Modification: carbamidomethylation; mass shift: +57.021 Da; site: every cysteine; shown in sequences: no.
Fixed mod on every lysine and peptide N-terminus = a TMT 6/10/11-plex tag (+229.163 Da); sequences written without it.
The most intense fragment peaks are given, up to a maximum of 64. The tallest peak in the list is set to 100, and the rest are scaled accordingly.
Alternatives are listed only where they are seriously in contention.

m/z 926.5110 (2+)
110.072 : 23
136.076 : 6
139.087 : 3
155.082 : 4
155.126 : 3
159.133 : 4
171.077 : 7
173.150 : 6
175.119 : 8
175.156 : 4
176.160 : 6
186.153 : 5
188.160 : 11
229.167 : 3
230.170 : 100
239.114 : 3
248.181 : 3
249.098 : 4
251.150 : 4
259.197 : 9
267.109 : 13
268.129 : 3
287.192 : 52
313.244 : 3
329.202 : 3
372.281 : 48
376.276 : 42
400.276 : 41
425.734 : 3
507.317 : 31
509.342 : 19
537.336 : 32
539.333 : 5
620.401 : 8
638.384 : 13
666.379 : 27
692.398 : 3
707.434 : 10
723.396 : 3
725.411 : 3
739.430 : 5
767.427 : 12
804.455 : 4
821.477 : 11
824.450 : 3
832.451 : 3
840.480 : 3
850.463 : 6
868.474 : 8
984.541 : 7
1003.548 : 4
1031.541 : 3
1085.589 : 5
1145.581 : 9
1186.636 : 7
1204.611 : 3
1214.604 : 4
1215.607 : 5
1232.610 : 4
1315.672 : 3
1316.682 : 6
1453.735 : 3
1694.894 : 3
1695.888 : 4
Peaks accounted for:
  110.072 immonium H
  230.170 intact tag
  239.114 int HE-CO
  249.098 int HE-H2O
  251.150 int IH
  259.197 a1
  267.109 int HE
  287.192 b1
  372.281 a2
  376.276 y1
  400.276 b2
  425.734 b6-H2O(2+)
  509.342 a3
  537.336 b3
  638.384 a4
  666.379 b4
  739.430 a5
  767.427 b5
  840.480 a6
  850.463 b6-H2O
  868.474 b6
  984.541 y6
  1085.589 y7
  1186.636 y8
  1315.672 y9
Interpretation: GIHETTFNSIM[Oxidation]K (confident, 99%)
Mods: oxidation on M11; Calculated mass: 1850.9966 Da; Precursor error: +5.8 ppm; Intensity explained: 69%; Cleavages seen: 7 of 11

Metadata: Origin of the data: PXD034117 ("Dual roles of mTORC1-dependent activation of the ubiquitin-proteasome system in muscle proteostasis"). Sample species: Mus musculus. Sample conditions: material: skeletal muscle. Protease used: trypsin. Measurements were performed with Q Exactive HF as the instrument.